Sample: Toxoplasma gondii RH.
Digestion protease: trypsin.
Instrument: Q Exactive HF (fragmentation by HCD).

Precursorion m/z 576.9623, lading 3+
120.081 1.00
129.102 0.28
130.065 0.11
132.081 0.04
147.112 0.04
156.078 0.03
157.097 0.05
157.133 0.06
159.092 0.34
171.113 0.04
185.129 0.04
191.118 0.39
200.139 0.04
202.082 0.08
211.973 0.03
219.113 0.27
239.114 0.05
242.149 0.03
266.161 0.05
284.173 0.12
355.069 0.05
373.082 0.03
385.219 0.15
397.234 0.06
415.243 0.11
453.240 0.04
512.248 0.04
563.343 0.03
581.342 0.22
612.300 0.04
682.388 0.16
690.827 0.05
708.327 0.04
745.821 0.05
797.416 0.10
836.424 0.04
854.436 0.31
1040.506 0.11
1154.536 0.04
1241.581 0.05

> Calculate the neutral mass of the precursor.
1727.865 Da. Working: subtract the proton mass 1.00728 from the m/z, then multiply by 3.

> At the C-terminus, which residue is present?
The residue is lysine (K).

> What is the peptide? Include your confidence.
FAIGVSNWGDTPVTHK
Probability: 99%

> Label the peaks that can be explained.
120.08 imm(F)
129.10 y1-H2O
147.11 y1
157.10 int. GV
157.13 int. AI-CO
159.09 imm(W)
171.11 int. IG
185.13 int. AI
191.12 a2
202.08 int. SN
219.11 b2
239.11 int. TH
242.15 int. AIG
266.16 y2-H2O
284.17 y2
385.22 y3
512.25 y9-NH3++
581.34 y5
612.30 y11-H2O++
682.39 y6
690.83 y13-NH3++
797.42 y7
836.42 y8-H2O
854.44 y8
1040.51 y9
1241.58 y11